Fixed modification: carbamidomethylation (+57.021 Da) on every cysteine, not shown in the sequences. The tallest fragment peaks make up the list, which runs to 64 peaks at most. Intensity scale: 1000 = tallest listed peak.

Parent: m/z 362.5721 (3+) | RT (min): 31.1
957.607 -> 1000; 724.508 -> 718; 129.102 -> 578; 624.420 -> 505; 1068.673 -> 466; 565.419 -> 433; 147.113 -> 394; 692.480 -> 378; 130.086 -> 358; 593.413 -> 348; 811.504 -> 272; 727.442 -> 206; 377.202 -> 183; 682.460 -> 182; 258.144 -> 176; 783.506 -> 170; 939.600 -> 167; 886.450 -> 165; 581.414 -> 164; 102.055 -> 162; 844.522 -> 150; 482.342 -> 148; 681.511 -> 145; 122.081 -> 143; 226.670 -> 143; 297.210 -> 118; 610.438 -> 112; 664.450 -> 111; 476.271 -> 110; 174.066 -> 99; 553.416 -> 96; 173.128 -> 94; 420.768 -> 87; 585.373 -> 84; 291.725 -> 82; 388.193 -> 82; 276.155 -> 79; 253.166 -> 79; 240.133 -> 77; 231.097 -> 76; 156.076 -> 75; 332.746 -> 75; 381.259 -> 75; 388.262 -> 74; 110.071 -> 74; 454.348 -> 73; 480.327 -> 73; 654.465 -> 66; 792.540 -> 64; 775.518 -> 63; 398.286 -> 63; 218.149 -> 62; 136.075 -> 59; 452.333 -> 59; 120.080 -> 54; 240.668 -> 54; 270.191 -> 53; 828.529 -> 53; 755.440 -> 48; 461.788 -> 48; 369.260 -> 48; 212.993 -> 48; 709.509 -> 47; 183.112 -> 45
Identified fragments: 147.113 y1 +K, 276.155 y2 +E, 377.202 y3 +T, 476.271 y4 +V, 844.522 y7 +RVL, 957.607 y8 +L, 398.286 b3 +KLR, 610.438 b5 +VL, 709.509 b6 +V, 939.600 b8 +TE, 129.102 y1-H2O, 130.086 y1-NH3, 258.144 y2-H2O, 381.259 b3-NH3, 480.327 b4-NH3, 240.668 b4-NH3(2+), 593.413 b5-NH3, 297.210 b5-NH3(2+), 692.480 b6-NH3, 792.540 b7-H2O, 461.788 b8-NH3(2+), 681.511 a6, 369.260 int(LRV), 482.342 int(LRVL), 102.055 imm(E)
Leading candidate: KLRVLVTEK
Est. probability: 0.99
Modified residues: none
Chemical formula: C49H92N14O13
Monoisotopic mass: 1084.6968 Da
Error: -2.2 ppm
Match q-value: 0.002
From protein: Golgin subfamily A member 2 (GOLGA2, Q08379)
Location: 320-328
Species: Homo sapiens
Neutral mass: 1084.694 Da

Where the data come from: The sample analysed here came from Homo sapiens. No protease was added before measurement. Tandem mass spectra were obtained on Orbitrap Fusion Lumos.